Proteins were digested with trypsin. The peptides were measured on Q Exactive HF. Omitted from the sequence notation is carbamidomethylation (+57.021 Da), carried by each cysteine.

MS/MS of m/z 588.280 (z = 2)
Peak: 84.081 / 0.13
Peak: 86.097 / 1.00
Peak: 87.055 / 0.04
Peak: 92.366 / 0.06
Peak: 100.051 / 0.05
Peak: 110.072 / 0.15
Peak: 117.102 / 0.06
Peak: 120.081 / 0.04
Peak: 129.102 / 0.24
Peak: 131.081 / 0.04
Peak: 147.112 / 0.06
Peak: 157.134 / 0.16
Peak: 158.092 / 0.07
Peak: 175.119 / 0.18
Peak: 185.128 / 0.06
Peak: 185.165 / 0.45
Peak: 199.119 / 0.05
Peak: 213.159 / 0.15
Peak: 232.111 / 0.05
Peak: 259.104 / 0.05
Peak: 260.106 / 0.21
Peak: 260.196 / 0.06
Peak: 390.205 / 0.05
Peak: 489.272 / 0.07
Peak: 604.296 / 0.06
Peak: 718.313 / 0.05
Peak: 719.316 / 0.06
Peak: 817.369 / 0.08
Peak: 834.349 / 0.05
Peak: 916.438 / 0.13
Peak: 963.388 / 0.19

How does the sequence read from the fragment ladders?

The precursor at m/z 588.280 with charge 2+ has a neutral mass of 1174.545 Da.

y series, read from the C-terminus, beginning at water plus a proton (19.018):
y1 175.119: +156.101 = R
y3 390.205: +215.086 = a gap (could be N + T, or Q + S, in either order)
y4 489.272: +99.067 = V
y5 604.296: +115.024 = D
y6 719.316: +115.020 = D
y7 834.349: +115.033 = D
y8 963.388: +129.039 = E
Gap between the last y ion and the whole peptide (MH+): 212.16 = a gap (could be L/I + V, in either order)

Result: <gap 212.16>EDDDV<gap 215.086>R, incomplete where a mass is shown.

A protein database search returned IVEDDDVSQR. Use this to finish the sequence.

Gap 212.16 -> IV (212.152)
Gap 215.086 -> SQ (215.091)
Whole peptide: calculated 1174.547 Da, measured 1174.545.

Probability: 0.99
Peak assignments: y1 (175.119), y3 (390.205), y4 (489.272), y5 (604.296), y6 (719.316), y7 (834.349), y8 (963.388), b2 (213.159), y1-NH3 (158.092), a2 (185.165), immonium L/I (86.097)